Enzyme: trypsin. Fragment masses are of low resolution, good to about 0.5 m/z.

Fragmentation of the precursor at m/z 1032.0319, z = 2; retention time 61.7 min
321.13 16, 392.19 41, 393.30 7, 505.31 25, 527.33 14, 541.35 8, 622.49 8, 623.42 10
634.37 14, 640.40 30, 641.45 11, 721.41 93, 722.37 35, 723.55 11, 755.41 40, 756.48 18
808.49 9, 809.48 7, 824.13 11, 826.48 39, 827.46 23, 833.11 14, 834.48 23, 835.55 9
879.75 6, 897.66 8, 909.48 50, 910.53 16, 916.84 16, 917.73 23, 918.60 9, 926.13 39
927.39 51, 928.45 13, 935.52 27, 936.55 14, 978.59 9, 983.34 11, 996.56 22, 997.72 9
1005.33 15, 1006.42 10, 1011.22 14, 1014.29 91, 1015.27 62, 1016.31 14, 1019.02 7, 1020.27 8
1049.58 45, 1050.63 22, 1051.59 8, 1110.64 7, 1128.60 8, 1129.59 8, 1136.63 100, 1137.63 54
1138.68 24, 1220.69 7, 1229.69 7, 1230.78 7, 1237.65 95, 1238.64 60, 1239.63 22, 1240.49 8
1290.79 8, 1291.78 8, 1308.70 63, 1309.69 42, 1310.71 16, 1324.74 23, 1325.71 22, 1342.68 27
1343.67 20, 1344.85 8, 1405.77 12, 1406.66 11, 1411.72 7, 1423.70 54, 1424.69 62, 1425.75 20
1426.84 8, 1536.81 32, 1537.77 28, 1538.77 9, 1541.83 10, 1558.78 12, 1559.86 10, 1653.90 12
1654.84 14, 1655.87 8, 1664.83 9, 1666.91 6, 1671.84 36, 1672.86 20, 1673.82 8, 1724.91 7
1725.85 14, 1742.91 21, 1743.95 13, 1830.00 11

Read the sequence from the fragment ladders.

The precursor is at m/z 1032.0319, its charge is 2+, and its neutral mass is 2062.049 Da.

Here is the y series, read from the C-terminus and starting from water plus a proton (19.018):
y? 321.13: +302.11 = a gap, not read here
y? 392.19: +71.06 = A
y? 505.31: +113.12 = L/I
y? 634.37: +129.06 = E
y? 721.41: +87.04 = S
y? 834.48: +113.07 = L/I
y? 935.52: +101.04 = T
y? 1049.58: +114.06 = N
y? 1136.63: +87.05 = S
y? 1237.65: +101.02 = T
y? 1308.70: +71.05 = A
y? 1423.70: +115.00 = D
y? 1536.81: +113.11 = L/I
y? 1664.83: +128.02 = K/Q
Interval from the last y ion to the full peptide (MH+): 398.23 = a gap, not read here

b series, N-terminal residue first, counted from a proton (1.007):
b? 527.33: +526.32 = a gap, not read here
b? 640.40: +113.07 = L/I
b? 755.41: +115.01 = D
b? 826.48: +71.07 = A
b? 927.39: +100.91 = T
b? 1128.60: +201.21 = possibly N + S (order not shown)
b? 1229.69: +101.09 = T
b? 1342.68: +112.99 = L/I
b? 1558.78: +216.10 = possibly C + L/I, or D + T, or E + S (order not shown)
b? 1671.84: +113.06 = L/I
b? 1742.91: +71.07 = A
b? 1830.00: +87.09 = S
From the end of the b ladder to the whole peptide (MH+, less water): 215.05 = possibly K/Q + S, or N + T (order not shown)

The steps fix <gap 398.23>(K/Q)LDATSNTLSELAS<gap 215.05>, where a mass stands for residues that they leave open. Mass does not tell L from I, so L stands for either.

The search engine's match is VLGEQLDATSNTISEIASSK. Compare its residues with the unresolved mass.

The gap of 398.23 is VLGE, calculated 398.217.
The gap of 215.05 is SK, calculated 215.127.
Calculated mass 2062.043 Da; observed 2062.049 Da.

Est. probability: 99%
Marked peaks:
y3 321.13
y4 392.19
y5 505.31
y6 634.37
y7 721.41
y8 834.48
y9 935.52
y10 1049.58
y11 1136.63
y12 1237.65
y13 1308.70
y14 1423.70
y15 1536.81
y16 1664.83
y16^2 833.11
y17^2 897.66
y18^2 926.13
b5 527.33
b6 640.40
b7 755.41
b8 826.48
b9 927.39
b11 1128.60
b12 1229.69
b13 1342.68
b15 1558.78
b16 1671.84
b17 1742.91
b18 1830.00
y12-NH3 1220.69
y13-H2O 1290.79
y13-NH3 1291.78
b6-H2O 622.49
b6-NH3 623.42
b8-H2O 808.49
b9-H2O 909.48
b10-H2O 996.56
b11-H2O 1110.64
b13-H2O 1324.74
b14-H2O 1411.72
b15-NH3 1541.83
b16-H2O 1653.90
b16-NH3 1654.84
b17-H2O 1724.91
b17-NH3 1725.85
y4+i 393.30
b6+i 641.45
y7+i 722.37
b7+i 756.48
b8+i 827.46
y8+i 835.55
b9+i 928.45
y9+i 936.55
b10-H2O+i 997.72
y10+i 1050.63
y11+i 1137.63
y12+i 1238.64
y13+i 1309.69
b13+i 1343.67
y15+i 1537.77
b15+i 1559.86
b16-NH3+i 1655.87
b16+i 1672.86
b17+i 1743.95